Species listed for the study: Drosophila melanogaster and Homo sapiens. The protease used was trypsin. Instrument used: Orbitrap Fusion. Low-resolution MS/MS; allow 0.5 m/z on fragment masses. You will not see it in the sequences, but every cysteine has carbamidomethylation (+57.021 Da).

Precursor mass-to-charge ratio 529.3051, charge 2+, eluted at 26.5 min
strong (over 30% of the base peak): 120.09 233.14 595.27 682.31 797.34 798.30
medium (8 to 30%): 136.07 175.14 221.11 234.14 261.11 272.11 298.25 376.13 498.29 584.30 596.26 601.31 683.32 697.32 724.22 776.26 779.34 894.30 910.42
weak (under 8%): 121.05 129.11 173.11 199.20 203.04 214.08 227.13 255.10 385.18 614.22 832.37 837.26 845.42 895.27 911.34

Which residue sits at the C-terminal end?
The residue is arginine (R).

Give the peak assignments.
175.14 y1
272.11 y2
385.18 y3
498.29 y4
595.27 y5
298.25 y5^2+
682.31 y6
797.34 y7
910.42 y8
261.11 b2
376.13 b3
255.10 y2-17
779.34 y7-18
233.14 a2
596.26 y5 13C
683.32 y6 13C
798.30 y7 13C
911.34 y8 13C

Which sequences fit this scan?
1. FLDSPLLPR [99%]

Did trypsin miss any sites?
The peptide contains none.

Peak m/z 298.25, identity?
m/z 298.25 represents y5^2+, namely the last 5 residues (PLLPR), charge 2+.

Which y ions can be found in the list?
y1, y2, y3, y4, y5, y6, y7 and y8.